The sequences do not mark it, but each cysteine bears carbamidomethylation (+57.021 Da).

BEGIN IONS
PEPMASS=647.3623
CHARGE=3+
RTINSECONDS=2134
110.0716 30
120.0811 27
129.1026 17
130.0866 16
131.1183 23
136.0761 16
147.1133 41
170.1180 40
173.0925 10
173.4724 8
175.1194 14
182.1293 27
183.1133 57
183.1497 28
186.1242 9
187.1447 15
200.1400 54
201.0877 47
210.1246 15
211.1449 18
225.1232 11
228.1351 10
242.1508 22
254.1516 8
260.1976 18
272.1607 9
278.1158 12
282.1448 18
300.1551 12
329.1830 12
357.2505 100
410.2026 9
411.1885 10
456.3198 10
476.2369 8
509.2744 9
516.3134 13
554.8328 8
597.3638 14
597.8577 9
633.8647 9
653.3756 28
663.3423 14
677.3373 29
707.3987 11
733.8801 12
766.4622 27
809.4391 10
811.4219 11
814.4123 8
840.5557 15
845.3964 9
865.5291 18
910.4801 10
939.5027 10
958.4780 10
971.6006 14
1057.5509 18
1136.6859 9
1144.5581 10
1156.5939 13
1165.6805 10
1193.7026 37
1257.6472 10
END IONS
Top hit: QVAEVFTGHMGK(+86.04)LVPLK
Probability: 90%
Other contenders: none in contention
PTMs: hydroxyisobutyrylation on K12; Elemental formula: C89H146N22O24S; Monoisotopic mass: 1939.0601 Da; Backbone bonds with an ion: 11 of 16; Protein's organism: Mus musculus; Neutral mass: 1939.065 Da; Cleavage: one end was not made by the enzyme; Order not shown by the fragments: Q1-V2, A3-V5, G11-L13
Annotation: H immonium (110.0716), F immonium (120.0811), y1-H2O (129.1026), y1-NH3 (130.0866), y1 (147.1133), int(AE-CO) (173.0925), int(PL-CO) (183.1497), a2 (200.1400), int(AE) (201.0877), b2-H2O (210.1246), int(PL) (211.1449), b2 (228.1351), y2 (260.1976), int(GK(+86.04)) (272.1607), b3-NH3 (282.1448), int(VAE) (300.1551), y3 (357.2505), b4-H2O (410.2026), b4-NH3 (411.1885), y4 (456.3198), b9-H2O++ (476.2369), b5-H2O (509.2744), y9++ (554.8328), y11++ (633.8647), b12-H2O++ (677.3373), y12++ (707.3987), b13-H2O++ (733.8801), b8-H2O (814.4123), y7 (840.5557), y8 (971.6006), y10 (1165.6805)

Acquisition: The sample material stems from Mus musculus. Brain tissue lysed in 8 M urea, reduced, alkylated, trypsin digested; lactylpeptides enriched with pan anti-lactyllysine antibody beads; nanoLC (EASY-nLC 1000, 15 cm C18) on Q Exactive Plus, DDA top 12. Digestion protease: trypsin. The instrument was Q Exactive Plus, and the fragmentation method was HCD.